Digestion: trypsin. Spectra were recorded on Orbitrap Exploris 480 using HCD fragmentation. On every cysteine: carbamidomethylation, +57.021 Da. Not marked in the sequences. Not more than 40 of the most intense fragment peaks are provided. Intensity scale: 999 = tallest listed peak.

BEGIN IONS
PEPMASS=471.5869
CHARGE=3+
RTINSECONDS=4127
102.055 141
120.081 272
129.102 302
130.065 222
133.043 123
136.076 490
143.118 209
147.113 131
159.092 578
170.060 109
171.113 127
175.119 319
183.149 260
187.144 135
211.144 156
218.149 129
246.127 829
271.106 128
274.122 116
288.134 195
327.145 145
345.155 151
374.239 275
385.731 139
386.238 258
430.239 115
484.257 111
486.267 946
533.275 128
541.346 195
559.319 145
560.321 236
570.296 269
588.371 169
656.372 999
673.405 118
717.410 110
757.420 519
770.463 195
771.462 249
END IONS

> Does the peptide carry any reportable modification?
No.

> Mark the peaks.
147.11	y1
218.15	y2
374.24	y4
588.37	y6
717.41	y7
533.28	b5
129.10	y1-H2O
102.06	immonium E
120.08	immonium F
136.08	immonium Y

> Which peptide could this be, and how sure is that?
AKADFYETLGVAK - near certain
Looks chimeric with: WTGIPVDR, charge 2, m/z 472.25; its peaks: y1 175.12, b2 288.13, b3 345.16, y4 486.27, y6 656.37, y7 757.42